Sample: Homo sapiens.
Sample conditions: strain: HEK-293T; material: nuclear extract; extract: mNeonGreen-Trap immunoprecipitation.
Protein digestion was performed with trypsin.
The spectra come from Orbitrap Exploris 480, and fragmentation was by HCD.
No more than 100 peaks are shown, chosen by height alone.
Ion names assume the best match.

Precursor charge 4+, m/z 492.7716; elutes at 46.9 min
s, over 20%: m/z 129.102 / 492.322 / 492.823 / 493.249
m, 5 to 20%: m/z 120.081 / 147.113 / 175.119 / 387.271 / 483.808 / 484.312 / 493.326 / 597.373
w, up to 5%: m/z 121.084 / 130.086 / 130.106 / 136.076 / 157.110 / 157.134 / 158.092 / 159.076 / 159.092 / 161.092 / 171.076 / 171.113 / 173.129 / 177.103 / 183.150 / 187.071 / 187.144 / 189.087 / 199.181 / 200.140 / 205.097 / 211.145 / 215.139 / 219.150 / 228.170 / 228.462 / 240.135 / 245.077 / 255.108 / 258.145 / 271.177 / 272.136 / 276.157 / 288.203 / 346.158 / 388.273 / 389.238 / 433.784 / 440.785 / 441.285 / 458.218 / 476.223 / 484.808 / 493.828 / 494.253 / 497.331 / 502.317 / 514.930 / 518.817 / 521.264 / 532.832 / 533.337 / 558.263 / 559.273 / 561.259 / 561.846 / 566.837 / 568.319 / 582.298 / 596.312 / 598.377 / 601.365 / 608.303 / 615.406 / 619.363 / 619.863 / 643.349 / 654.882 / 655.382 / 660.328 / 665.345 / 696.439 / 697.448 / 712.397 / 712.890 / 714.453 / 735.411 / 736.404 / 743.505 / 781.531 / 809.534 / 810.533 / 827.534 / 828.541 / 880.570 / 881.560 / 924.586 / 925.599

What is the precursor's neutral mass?
1967.057 Da, the result of (m/z minus 1.00728) times 4.

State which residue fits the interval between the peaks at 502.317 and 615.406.
The residue mass of leucine or isoleucine (L/I) is 113.084, which matches the gap of 113.089.

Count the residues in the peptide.
A total of 17 residues.

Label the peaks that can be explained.
147.113 y1, 276.157 y2, 389.238 y3, 502.317 y4, 615.406 y5, 743.505 y6, 880.570 y7, 440.785 y7^2, 497.331 y8^2, 561.846 y9^2, 619.363 y10^2, 654.882 y11^2, 712.397 y12^2, 228.170 b2, 660.328 b6, 129.102 y1-H2O, 130.086 y1-NH3, 258.145 y2-H2O, 484.312 y4-H2O, 211.145 b2-NH3, 130.106 y1-H2O iso1, 441.285 y7^2 iso1, 619.863 y10^2 iso1, 655.382 y11^2 iso1

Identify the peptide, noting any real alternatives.
1. VKTSEDADELHKILLEK: near certain, 99%
Likely interfering peptide: RLIVDVIR, 2+, precursor 492.32. Ions: 175.119 y1, 288.203 y2, 387.271 y3, 597.373 b5, 601.365 y5, 696.439 b6, 714.453 y6, 827.534 y7